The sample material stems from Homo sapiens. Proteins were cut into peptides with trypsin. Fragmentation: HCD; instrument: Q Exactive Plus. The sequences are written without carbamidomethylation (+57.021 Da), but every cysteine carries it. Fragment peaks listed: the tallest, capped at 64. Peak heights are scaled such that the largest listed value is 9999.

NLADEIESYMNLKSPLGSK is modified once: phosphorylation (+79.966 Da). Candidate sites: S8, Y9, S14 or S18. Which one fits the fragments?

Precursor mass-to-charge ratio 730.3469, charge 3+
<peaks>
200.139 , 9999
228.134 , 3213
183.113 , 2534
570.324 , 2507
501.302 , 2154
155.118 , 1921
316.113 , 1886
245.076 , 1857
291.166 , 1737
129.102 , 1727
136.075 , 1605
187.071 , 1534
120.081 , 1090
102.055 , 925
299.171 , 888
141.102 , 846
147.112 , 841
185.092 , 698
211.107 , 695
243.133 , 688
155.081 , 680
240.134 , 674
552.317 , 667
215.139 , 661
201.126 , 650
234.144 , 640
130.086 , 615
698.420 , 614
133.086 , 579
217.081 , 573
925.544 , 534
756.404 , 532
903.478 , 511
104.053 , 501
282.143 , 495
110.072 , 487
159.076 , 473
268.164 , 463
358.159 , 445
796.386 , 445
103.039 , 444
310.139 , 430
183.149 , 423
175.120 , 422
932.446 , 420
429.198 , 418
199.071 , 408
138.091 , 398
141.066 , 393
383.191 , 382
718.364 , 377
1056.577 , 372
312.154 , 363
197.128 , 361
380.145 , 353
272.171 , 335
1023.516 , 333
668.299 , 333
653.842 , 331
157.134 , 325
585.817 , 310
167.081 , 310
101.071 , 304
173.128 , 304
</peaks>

The modification resides on S14; written in full, NLADEIESYMNLKS[+79.9663]PLGSK. With the modification on S14 there is a fit to y2 at 234.144, y3 at 291.166 and y5 at 501.302; with it on S18 there is not. On the basis of y6 at 668.299 and y9 at 1023.516, the site that fits is S14, not Y9. Compatible with y6 at 668.299 and y9 at 1023.516: S14. Not compatible: S8.

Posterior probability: 99%
Assigned peaks: a2 (200.14), b2 (228.13), y6-H3PO4 (570.32), y5 (501.30), int ADE (316.11), int DE (245.08), y3 (291.17), y1-H2O (129.10), imm. Y (136.08), int AD (187.07), imm. E (102.06), b3 (299.17), y1 (147.11), b2-NH3 (211.11), int EI (243.13), int EI-CO (215.14), y2 (234.14), y1-NH3 (130.09), y7-H3PO4 (698.42), int ES (217.08), y9-H3PO4 (925.54), imm. M (104.05), b3-NH3 (282.14), int AD-CO (159.08), int PLG (268.16), int DEI (358.16), int LADE (429.20), int ES-H2O (199.07), y13-H3PO4 2+ (718.36), y10-H3PO4 (1056.58), int ESY (380.15), y9 (1023.52), y6 (668.30), y12-H3PO4 2+ (653.84)